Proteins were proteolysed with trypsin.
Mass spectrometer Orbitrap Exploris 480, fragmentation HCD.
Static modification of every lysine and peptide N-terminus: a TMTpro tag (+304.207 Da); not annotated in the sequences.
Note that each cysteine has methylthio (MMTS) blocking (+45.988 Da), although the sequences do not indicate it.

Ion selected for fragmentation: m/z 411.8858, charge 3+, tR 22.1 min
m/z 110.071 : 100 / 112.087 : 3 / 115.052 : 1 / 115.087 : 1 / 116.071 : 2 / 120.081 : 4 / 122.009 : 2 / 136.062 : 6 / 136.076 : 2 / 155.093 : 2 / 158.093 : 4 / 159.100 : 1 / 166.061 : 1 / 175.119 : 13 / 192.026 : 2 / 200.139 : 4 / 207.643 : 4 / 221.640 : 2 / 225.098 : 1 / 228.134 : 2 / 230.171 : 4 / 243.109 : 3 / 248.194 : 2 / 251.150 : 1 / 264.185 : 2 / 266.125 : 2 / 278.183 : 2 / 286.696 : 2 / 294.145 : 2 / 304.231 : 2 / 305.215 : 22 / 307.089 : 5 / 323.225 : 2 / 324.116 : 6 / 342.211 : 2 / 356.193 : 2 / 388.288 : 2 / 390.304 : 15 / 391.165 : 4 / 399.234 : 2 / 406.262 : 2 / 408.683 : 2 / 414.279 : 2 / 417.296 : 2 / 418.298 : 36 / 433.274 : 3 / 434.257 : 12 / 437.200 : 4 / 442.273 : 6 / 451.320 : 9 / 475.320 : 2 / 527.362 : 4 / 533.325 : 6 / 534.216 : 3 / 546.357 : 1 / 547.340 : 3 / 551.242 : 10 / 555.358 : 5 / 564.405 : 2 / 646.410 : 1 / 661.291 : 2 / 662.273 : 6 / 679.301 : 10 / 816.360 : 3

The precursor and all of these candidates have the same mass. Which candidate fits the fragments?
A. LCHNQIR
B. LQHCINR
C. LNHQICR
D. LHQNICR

D; LHQNICR.

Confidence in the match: high
Marked peaks:
- Imm-H, 110.07
- Imm-R-NH3, 112.09
- y1-NH3, 158.09
- y1, 175.12
- int(NI-CO), 200.14
- int(NI), 228.13
- int(QN), 243.11
- int(HQ), 266.13
- b2^2, 278.18
- intact tag, 305.22
- y2-NH3, 307.09
- y2, 324.12
- b3^2, 342.21
- int(QNI), 356.19
- a1, 390.30
- b4^2, 399.23
- y6^2, 408.68
- b1, 418.30
- y3, 437.20
- a2, 527.36
- y4-NH3, 534.22
- y4, 551.24
- b2, 555.36
- y5-NH3, 662.27
- y5, 679.30
- y6, 816.36